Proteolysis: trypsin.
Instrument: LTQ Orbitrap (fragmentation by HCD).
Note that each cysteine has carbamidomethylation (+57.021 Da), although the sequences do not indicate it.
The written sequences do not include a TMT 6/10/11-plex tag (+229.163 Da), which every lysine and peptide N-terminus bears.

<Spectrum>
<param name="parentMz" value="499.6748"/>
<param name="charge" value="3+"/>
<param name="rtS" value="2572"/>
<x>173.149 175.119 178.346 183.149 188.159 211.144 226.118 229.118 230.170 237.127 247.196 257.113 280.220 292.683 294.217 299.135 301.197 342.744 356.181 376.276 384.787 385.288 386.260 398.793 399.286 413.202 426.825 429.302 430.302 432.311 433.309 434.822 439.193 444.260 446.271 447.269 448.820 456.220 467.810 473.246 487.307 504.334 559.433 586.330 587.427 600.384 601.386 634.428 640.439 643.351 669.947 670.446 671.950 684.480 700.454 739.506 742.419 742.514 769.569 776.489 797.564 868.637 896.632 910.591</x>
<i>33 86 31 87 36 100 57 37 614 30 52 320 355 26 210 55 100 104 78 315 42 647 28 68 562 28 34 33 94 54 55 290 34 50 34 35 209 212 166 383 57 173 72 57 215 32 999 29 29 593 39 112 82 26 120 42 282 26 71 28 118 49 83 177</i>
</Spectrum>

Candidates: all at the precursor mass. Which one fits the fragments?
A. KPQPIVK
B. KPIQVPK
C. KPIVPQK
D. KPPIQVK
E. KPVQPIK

C, sequence KPIVPQK.

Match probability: 99%
Labelled peaks: 601.386 is y3 | 230.170 is cleaved tag | 399.286 is b3(2+) | 376.276 is y1 | 587.427 is b1 | 294.217 is b1(2+) | 448.820 is b4(2+) | 910.591 is y6 | 504.334 is y2 | 700.454 is y4 | 797.564 is b3 | 342.744 is b2(2+) | 301.197 is y3(2+) | 896.632 is b4 | 559.433 is a1 | 769.569 is a3 | 487.307 is y2-17 | 868.637 is a4 | 292.683 is y3-17(2+) | 684.480 is b2